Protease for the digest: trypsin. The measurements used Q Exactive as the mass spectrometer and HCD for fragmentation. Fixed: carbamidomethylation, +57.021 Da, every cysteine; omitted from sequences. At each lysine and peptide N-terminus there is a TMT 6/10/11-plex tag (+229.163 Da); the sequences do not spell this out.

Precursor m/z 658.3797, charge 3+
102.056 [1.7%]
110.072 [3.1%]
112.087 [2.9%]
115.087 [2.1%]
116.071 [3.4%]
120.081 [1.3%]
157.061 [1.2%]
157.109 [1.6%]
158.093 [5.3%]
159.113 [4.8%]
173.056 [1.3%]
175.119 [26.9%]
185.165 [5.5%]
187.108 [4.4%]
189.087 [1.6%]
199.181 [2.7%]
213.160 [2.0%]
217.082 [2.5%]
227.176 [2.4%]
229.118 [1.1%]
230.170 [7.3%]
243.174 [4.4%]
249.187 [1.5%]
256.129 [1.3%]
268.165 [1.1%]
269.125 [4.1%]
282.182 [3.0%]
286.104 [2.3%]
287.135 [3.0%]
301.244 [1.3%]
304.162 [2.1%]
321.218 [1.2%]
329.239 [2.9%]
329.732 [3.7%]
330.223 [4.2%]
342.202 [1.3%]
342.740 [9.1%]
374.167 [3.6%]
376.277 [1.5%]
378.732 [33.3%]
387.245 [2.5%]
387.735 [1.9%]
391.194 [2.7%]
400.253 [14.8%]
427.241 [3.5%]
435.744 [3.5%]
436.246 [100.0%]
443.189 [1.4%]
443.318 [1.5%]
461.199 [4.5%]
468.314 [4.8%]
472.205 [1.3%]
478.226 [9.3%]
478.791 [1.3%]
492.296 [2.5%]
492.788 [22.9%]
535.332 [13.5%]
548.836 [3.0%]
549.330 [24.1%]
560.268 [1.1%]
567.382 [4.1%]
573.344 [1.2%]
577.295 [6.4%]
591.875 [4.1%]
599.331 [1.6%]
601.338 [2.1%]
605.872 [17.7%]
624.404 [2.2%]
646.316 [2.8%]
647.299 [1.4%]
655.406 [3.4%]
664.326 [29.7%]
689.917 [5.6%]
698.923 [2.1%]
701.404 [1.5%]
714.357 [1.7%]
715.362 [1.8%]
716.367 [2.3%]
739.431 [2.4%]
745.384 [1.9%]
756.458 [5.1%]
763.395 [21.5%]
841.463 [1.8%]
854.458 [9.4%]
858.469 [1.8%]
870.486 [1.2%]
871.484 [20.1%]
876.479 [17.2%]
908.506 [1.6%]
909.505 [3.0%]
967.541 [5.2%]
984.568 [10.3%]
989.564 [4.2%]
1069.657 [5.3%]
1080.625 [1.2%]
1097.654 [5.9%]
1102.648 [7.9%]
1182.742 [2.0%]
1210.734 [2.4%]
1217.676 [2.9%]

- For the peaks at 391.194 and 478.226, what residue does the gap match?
  Here the gap is 87.032, a match for serine (S) with its residue mass of 87.032.

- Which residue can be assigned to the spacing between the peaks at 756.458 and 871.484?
  Subtraction gives 115.026, which matches the residue mass of aspartate (D) (115.027).

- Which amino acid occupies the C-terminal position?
  R, that is, arginine.

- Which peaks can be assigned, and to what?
  175.119	y1
304.162	y2
391.194	y3
478.226	y4
577.295	y5
664.326	y6
763.395	y7
876.479	y8
989.564	y9
1102.648	y10
1217.676	y11
329.239	b1
243.174	b2++
321.218	b4++
756.458	b5
378.732	b5++
871.484	b6
436.246	b6++
984.568	b7
492.788	b7++
1097.654	b8
549.330	b8++
1210.734	b9
605.872	b9++
655.406	b10++
698.923	b11++
157.109	y1-H2O
158.093	y1-NH3
287.135	y2-NH3
374.167	y3-NH3
461.199	y4-NH3
560.268	y5-NH3
646.316	y6-H2O
647.299	y6-NH3
745.384	y7-H2O
858.469	y8-H2O
468.314	b2-NH3
567.382	b3-NH3
624.404	b4-NH3
739.431	b5-NH3
854.458	b6-NH3
427.241	b6-H2O++
967.541	b7-NH3
1080.625	b8-NH3
689.917	b11-H2O++
301.244	a1
1069.657	a8
1182.742	a9
159.113	internal VS-CO
173.056	internal GD
185.165	internal LV-CO
187.108	internal VS
189.087	internal SE-CO
199.181	internal LI-CO
213.160	internal LV
217.082	internal SE
227.176	internal LI
229.118	internal DL
342.202	internal DLI
102.056	imm. E
112.087	imm. R-NH3
230.170	whole tag

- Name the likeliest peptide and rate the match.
  1. VRVGDDLILVSVSSER (99%)

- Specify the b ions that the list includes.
  b1, b2, b4, b5, b6, b7, b8, b9, b10 and b11.

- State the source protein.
  Ryanodine receptor 1 (Ryr1, E9PZQ0), residues 164 to 179; it is shared, with other genes numbering 1.

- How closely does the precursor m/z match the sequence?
  +0.8 ppm, based on a calculated m/z of 658.3791.